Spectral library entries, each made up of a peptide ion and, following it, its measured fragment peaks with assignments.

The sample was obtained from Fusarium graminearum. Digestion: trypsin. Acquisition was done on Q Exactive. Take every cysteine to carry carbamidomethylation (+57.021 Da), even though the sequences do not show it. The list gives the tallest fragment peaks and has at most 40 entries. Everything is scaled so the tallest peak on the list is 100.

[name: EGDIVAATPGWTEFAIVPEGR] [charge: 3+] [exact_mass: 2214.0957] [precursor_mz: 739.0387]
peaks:
#1 458.24 100 y4
#2 670.39 67 y6
#3 557.31 61 y5
#4 741.43 49 y7
#5 888.50 45 y8
#6 708.37 36
#7 1118.59 21 y10
#8 302.10 21 b3
#9 232.14 20 y2
#10 369.18 17
#11 1017.54 17 y9
#12 561.30 17
#13 159.09 16 immonium W
#14 441.21 16 y4-NH3
#15 284.09 14 b3-H2O
#16 821.45 14
#17 175.12 13 y1
#18 387.19 12 a4
#19 415.18 11 b4
#20 397.17 11 b4-H2O
#21 571.25 11 internal-PGWTE
#22 757.38 11 b8
#23 979.53 10
#24 341.16 10 internal-PGW
#25 514.25 9 b5
#26 656.33 9
#27 496.24 9 b5-H2O
#28 892.50 9
#29 789.36 9
#30 1165.62 8
#31 529.19 8
#32 1458.74 8 y13
#33 199.11 7 internal-TP
#34 553.24 7
#35 540.28 7 y5-NH3
#36 171.11 7 internal-VA
#37 231.10 6 internal-TE
#38 424.20 6
#39 718.32 6 internal-PGWTEF
#40 227.10 6 internal-PE
Confidence in the match: 99%